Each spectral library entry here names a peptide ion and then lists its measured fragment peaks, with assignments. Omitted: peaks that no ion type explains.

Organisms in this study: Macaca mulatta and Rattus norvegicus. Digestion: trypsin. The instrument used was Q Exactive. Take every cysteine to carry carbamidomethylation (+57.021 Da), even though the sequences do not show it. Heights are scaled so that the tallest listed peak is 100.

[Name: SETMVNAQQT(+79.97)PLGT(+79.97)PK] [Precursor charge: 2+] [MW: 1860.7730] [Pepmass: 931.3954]
#mass/charge, Intensity, ion
129.102, 11, y1-H2O+
189.086, 15, a2+
205.099, 16, TM-CO internal
217.081, 46, b2+
226.154, 8, y2-H2O+
233.094, 33, TM internal
244.164, 42, y2+
300.118, 70, b3-H2O+
314.146, 7, NAQ internal
318.128, 100, b3+
327.201, 10, y3-H3PO4+
332.161, 8, TMV internal
384.223, 22, y4-H3PO4+
421.173, 10, a4+
425.178, 17, y3+
431.158, 48, b4-H2O+
449.169, 30, b4+
482.199, 24, y4+
530.225, 15, b5-H2O+
548.236, 15, b5+
594.359, 32, y6-H3PO4+
645.250, 8, b6-NH3+
674.323, 10, y6-H2O+
692.335, 87, y6+
733.315, 16, b7+
775.369, 36, y7-H3PO4+
983.399, 8, y8-H2O+
984.379, 20, y8-NH3+
1072.463, 8, b10-H3PO4+
1102.525, 23, y10-H3PO4+
1111.460, 7, y9-H2O+
1112.436, 22, y9-NH3+
1200.501, 18, y10+
1216.565, 42, y11-H3PO4+
1297.508, 9, y11-NH3+
1314.552, 23, y11+
1413.610, 9, y12+
Reliability: 0.99

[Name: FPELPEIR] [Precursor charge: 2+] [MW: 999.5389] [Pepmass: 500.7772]
#mass/charge, Intensity, ion
70.066, 65, P immonium
84.045, 19, E-H2O immonium
86.097, 100, L/I immonium
102.055, 35, E immonium
120.081, 39, F immonium
175.118, 5, y1+
217.133, 10, a2+
288.202, 20, y2+
340.185, 6, PEL internal
374.169, 7, b3+
427.240, 9, y7++
514.298, 38, y4+
627.377, 29, y5+
756.420, 25, y6+
853.467, 9, y7+
Reliability: 0.99

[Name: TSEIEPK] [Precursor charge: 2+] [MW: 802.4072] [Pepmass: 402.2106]
#mass/charge, Intensity, ion
70.066, 73, P immonium
74.061, 62, a1+
84.045, 62, E-H2O immonium
84.081, 44, K-NH3 immonium
86.097, 100, L/I immonium
102.055, 32, E immonium
129.102, 82, y1-H2O+
130.086, 12, y1-NH3+
147.112, 25, y1+
161.092, 27, a2+
171.076, 11, b2-H2O+
189.086, 35, b2+
244.165, 72, y2+
355.198, 16, y3-H2O+
486.294, 10, y4+
615.333, 17, y5+
702.369, 10, y6+
Reliability: 0.99

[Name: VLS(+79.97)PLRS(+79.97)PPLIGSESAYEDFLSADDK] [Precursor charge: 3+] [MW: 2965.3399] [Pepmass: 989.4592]
#mass/charge, Intensity, ion
213.157, 9, b2+
217.080, 7, SE internal
262.137, 22, y2+
282.178, 10, b3-H3PO4+
377.164, 17, y3+
380.155, 20, b3+
408.137, 10, YED internal
448.200, 25, y4+
505.265, 15, b9-H3PO4++
535.231, 76, y5+
561.802, 17, b10-H3PO4++
610.791, 7, b10++
618.348, 10, b11-H3PO4++
648.314, 31, y6+
648.415, 8, b6-H3PO4+
746.388, 18, b6+
795.382, 39, y7+
808.334, 8, y15-H2O++
815.410, 54, b7-H3PO4+
910.412, 54, y8+
1039.450, 58, y9+
1122.596, 28, b10-H3PO4+
1202.511, 100, y10+
1220.577, 30, b10+
1235.681, 23, b11-H3PO4+
1273.550, 41, y11+
1333.657, 19, b11+
1360.580, 60, y12+
1489.620, 14, y13+
1576.653, 12, y14+
1615.672, 9, y15-H2O+
1633.676, 48, y15+
1746.758, 10, y16+
Reliability: 0.99